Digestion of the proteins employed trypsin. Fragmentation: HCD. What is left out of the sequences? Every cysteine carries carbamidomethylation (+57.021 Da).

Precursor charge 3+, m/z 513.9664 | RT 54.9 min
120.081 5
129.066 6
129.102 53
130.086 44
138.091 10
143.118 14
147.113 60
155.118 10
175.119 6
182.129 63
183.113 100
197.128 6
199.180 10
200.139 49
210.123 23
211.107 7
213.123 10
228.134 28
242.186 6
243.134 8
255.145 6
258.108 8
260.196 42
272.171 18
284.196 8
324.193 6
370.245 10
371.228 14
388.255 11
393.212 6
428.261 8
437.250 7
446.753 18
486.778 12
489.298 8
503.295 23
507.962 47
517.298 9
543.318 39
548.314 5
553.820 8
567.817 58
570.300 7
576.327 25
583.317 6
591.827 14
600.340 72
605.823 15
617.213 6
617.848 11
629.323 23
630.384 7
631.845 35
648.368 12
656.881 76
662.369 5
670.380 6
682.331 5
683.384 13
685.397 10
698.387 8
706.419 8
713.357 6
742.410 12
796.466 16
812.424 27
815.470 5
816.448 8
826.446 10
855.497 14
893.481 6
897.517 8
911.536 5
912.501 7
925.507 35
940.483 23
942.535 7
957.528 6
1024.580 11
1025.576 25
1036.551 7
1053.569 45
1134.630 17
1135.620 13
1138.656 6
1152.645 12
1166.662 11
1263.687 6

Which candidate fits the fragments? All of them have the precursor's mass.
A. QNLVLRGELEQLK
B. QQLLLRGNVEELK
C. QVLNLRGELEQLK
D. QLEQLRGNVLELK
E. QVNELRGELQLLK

C, peptide QVLNLRGELEQLK. b and y ions matched: 10 for A, 4 for B, 13 for C, 4 for D and 5 for E.

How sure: 99%
Fragment assignments: 147.113 = y1, 260.196 = y2, 388.255 = y3, 517.298 = y4, 630.384 = y5, 816.448 = y7, 486.778 = y8++, 543.318 = y9++, 600.340 = y10++, 656.881 = y11++, 706.419 = y12++, 228.134 = b2, 1152.645 = b10, 129.102 = y1-H2O, 130.086 = y1-NH3, 242.186 = y2-H2O, 370.245 = y3-H2O, 371.228 = y3-NH3, 591.827 = y10-NH3++, 648.368 = y11-NH3++, 210.123 = b2-H2O, 211.107 = b2-NH3, 324.193 = b3-NH3, 437.250 = b4-H2O, 893.481 = b8-NH3, 446.753 = b8-H2O++, 503.295 = b9-H2O++, 1134.630 = b10-H2O, 1135.620 = b10-NH3, 567.817 = b10-H2O++, 631.845 = b11-H2O++, 200.139 = a2, 507.962 = precursor-H2O+++, 243.134 = internal EL, 258.108 = internal EQ